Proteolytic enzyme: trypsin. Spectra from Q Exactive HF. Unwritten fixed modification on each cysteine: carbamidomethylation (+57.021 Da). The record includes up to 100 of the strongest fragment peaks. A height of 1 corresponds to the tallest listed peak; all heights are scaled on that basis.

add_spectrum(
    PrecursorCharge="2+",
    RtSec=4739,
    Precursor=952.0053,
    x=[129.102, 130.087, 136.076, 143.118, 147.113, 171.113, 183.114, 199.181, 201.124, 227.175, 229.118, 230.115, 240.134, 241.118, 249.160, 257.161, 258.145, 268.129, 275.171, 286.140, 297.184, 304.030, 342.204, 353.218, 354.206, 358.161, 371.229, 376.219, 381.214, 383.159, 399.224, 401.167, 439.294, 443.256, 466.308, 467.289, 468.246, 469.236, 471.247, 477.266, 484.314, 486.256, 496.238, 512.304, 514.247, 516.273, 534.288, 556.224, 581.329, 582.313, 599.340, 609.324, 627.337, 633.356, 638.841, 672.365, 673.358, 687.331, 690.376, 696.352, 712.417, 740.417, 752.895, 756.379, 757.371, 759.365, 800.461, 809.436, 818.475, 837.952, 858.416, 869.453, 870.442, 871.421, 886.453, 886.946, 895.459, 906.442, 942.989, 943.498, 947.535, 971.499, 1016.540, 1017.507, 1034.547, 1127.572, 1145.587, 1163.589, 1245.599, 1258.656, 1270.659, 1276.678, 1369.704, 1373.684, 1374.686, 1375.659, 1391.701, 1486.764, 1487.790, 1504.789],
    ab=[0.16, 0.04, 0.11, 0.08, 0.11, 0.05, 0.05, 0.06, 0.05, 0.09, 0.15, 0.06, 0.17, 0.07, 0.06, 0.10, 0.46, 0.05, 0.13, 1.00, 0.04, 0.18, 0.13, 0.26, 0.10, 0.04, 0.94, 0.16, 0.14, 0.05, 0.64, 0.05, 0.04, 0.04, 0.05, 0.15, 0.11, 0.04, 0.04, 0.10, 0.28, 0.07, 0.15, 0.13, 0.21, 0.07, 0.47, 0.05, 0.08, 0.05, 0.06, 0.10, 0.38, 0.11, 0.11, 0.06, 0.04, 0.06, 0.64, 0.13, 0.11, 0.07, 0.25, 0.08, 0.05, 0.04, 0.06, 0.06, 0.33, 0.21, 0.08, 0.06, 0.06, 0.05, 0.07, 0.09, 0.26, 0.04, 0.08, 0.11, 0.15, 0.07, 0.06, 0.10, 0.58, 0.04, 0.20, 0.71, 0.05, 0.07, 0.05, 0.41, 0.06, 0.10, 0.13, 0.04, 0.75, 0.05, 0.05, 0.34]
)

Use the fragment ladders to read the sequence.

The precursor ion at m/z 952.0053 carries charge 2+, so its neutral mass is 1901.996 Da.

In the y series, reading runs from the C-terminus and begins at water plus a proton (19.018):
y1 147.113: +128.095 = K
y2 275.171: +128.058 = Q
y3 376.219: +101.048 = T
y4 477.266: +101.047 = T
y5 534.288: +57.022 = G
y6 633.356: +99.068 = V
y7 690.376: +57.020 = G
y8 818.475: +128.099 = K
y10 1034.547: +216.072 = a gap, perhaps D + T, or E + S
y11 1163.589: +129.042 = E
y12 1276.678: +113.089 = L/I
y13 1391.701: +115.023 = D
y14 1504.789: +113.088 = L/I
Difference between MH+ and the last y ion: 398.21 = an open gap

Beginning at a proton (1.007), read the b ions from the N-terminus:
b2 229.118: +228.111 = a gap, perhaps D + L/I, or E + V, or M + P
b3 286.140: +57.022 = G
b4 399.224: +113.084 = L/I
b5 512.304: +113.080 = L/I
b6 627.337: +115.033 = D
b7 740.417: +113.080 = L/I
b8 869.453: +129.036 = E
b? 1270.659: +401.206 = an open gap

These singly charged ions give only part of the sequence: [228.111]GLLDLE[216.072]KGVGTTQK. Leu and Ile weigh the same, so both are written L.

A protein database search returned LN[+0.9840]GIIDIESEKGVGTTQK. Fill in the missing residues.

Gap 228.111 -> LN[+0.9840] (228.111)
Gap 216.072 -> SE (216.075)
Calculated mass 1901.995 Da; observed 1901.996 Da.

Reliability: confident, 99%
Fragment annotation: 147.113 = y1 +K, 275.171 = y2 +Q, 376.219 = y3 +T, 477.266 = y4 +T, 534.288 = y5 +G, 633.356 = y6 +V, 690.376 = y7 +G, 818.475 = y8 +K, 1034.547 = y10 +SE, 1163.589 = y11 +E, 1276.678 = y12 +I, 638.841 = y12++, 1391.701 = y13 +D, 696.352 = y13++, 1504.789 = y14 +I, 752.895 = y14++, 809.436 = y15++ +I, 837.952 = y16++ +G, 895.459 = y17++ +N[+0.9840], 229.118 = b2 +LN[+0.9840], 286.140 = b3 +G, 399.224 = b4 +I, 512.304 = b5 +I, 627.337 = b6 +D, 740.417 = b7 +I, 869.453 = b8 +E, 1270.659 = b12, 129.102 = y1-H2O, 130.087 = y1-NH3, 257.161 = y2-H2O, 516.273 = y5-H2O, 672.365 = y7-H2O, 673.358 = y7-NH3, 800.461 = y8-H2O, 1016.540 = y10-H2O, 1145.587 = y11-H2O, 1258.656 = y12-H2O, 1373.684 = y13-H2O, 1374.686 = y13-NH3, 1486.764 = y14-H2O, 886.453 = y17-H2O++, 886.946 = y17-NH3++, 268.129 = b3-H2O, 381.214 = b4-H2O, 609.324 = b6-H2O, 870.442 = b17-NH3++, 201.124 = a2, 258.145 = a3, 371.229 = a4, 484.314 = a5, 599.340 = a6, 942.989 = prec-H2O++, 943.498 = prec-NH3++, 143.118 = internal-GI-CO, 171.113 = internal-GI, 199.181 = internal-II-CO, 227.175 = internal-II, 230.115 = internal-TQ, 342.204 = internal-IID, 358.161 = internal-DIE, 471.247 = internal-IDIE